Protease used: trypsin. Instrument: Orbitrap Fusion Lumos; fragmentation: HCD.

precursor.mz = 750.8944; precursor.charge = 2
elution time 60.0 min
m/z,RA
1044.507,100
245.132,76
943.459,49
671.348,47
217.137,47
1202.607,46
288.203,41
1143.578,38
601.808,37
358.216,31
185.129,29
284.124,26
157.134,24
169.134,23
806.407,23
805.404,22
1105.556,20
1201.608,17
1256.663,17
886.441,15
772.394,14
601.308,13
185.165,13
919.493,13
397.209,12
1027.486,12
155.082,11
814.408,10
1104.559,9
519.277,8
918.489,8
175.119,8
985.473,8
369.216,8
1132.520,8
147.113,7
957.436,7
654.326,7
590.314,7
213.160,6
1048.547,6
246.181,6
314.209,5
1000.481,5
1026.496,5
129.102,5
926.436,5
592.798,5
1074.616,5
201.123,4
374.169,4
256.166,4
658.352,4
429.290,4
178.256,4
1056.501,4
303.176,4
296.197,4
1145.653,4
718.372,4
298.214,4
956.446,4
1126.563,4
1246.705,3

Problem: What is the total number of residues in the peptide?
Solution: 14 residues in total.

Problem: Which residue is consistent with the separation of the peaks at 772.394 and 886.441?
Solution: Subtraction gives 114.047, which matches the residue mass of asparagine (N) (114.043).

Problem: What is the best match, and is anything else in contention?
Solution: LMLVTGNTPGNDLR (0.99)

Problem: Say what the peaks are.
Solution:
1044.51	y10
245.13	b2
943.46	y9
671.35	y6
217.14	a2
288.20	y2
1143.58	y11
358.22	b3
1256.66	y12
886.44	y8
772.39	y7
185.17	internal LV-CO
1027.49	y10-NH3
155.08	internal PG
175.12	y1
654.33	y6-NH3
213.16	internal LV
314.21	internal LVT
1026.50	y10-H2O
926.44	y9-NH3
201.12	internal VT
374.17	internal TGNT
296.20	internal LVT-H2O
Likely co-fragmented peptide: ALLPGEISQASGEVK, 2+, precursor 749.91. Ions: y1 147.11, b2 185.13, y2 246.18, b3 298.21, y5 519.28, y6 590.31, y7 718.37, y8 805.40, y9 918.49, y11 1104.56, y12 1201.61